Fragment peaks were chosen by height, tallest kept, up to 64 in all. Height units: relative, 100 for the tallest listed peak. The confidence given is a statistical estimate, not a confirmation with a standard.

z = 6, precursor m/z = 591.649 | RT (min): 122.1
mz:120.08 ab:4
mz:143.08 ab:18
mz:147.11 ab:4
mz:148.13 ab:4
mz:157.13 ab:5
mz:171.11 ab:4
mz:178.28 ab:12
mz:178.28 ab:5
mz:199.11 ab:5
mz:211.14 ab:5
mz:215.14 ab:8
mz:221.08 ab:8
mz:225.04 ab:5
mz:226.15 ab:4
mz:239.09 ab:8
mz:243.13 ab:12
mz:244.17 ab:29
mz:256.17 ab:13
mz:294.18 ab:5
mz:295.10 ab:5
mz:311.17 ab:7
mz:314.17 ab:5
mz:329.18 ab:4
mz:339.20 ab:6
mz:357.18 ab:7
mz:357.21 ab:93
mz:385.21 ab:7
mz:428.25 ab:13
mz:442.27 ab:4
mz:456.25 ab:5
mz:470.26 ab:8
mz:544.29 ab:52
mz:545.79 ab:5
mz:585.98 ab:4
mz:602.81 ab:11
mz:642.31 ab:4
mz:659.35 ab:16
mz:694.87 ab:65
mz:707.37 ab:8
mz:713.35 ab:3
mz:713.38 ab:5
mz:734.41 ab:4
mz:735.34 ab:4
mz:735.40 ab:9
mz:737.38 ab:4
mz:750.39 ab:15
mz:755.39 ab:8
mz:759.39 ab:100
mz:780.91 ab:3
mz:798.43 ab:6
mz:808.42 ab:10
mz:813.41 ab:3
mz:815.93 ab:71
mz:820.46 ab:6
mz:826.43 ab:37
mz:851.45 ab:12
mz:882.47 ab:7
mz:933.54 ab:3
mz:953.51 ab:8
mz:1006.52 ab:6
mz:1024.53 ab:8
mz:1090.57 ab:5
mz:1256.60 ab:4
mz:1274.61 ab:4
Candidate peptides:
1. DSDVLLVVGIGGSYLGARAAIEALNHAFYNTLPK (90%)
Chemical formula: C161H254N42O48; Theoretical neutral mass: 3543.8726 Da; Residues the ladder does not order: D1-G11, G12-A19, Y29-L32
Labelled peaks:
mz,ion
120.08,F immonium
143.08,int AA
147.11,y1
171.11,int GI
211.14,int LP
215.14,int TL
226.15,y2-H2O
243.13,int IE
244.17,y2
256.17,int VVG
311.17,int NTL-H2O
314.17,int AIE
329.18,int NTL
385.21,int AAIE
544.29,y14^3
545.79,y9^2
602.81,y10^2
659.35,y11^2
694.87,y12^2
735.40,y6
750.39,y13-H2O^2
759.39,y13^2
815.93,y14^2
826.43,y23^3
851.45,y15^2
882.47,y7
953.51,y8
1090.57,y9

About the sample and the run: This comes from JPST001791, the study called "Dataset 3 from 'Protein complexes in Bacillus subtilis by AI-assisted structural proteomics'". The sample derives from Bacillus subtilis subsp. subtilis str. 168. Cells crosslinked in suspension with DSSO, lysed; soluble proteome fractionated by protein SEC into pools; tryptic digestion; crosslinked peptides enriched by SCX and separated by peptide SEC; Orbitrap Fusion Lumos or Q Exactive HF LC-MS/MS. Sample details: strain: 168; material: cells, soluble proteome; treatment: in-cell crosslinking with DSSO; extract: crosslinked peptides enriched by cation exchange and size exclusion chromatography. Proteolysis was carried out with trypsin. Spectra from Orbitrap Fusion Lumos.